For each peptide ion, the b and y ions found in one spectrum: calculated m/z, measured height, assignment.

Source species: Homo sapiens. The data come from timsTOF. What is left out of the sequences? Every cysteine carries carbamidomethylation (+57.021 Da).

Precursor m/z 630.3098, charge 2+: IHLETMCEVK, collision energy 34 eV
364.234	889	b3
493.277	495	b4
535.254	999	y4
666.295	522	y5
767.343	358	y6
885.396	229	b7
896.385	192	y7
1009.469	376	y8
1113.507	641	b9

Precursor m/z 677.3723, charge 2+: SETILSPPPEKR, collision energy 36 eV
318.130	460	b3
431.214	787	b4
544.298	477	b5
626.362	530	y5
723.415	999	y6
810.447	469	y7
923.531	486	y8
1036.615	80	y9

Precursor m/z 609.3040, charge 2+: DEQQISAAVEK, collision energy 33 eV
373.135	500	b3
446.261	731	y4
501.194	204	b4
517.298	509	y5
604.330	999	y6
614.278	389	b5
717.414	860	y7
845.473	555	y8
942.453	721	b9

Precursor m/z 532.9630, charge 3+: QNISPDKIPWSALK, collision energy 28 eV
331.234	107	y3
351.203	432	y6++
356.193	353	b3
418.266	283	y4
443.225	265	b4
577.832	999	y10++
604.345	130	y5
621.348	483	y11++
701.398	502	y6
783.400	432	b7
814.482	228	y7
942.577	214	y8
1154.657	270	y10

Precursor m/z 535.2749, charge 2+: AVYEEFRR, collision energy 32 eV
478.288	893	y3
592.261	658	b5
607.331	247	y4
736.374	999	y5
895.431	646	b7
899.437	435	y6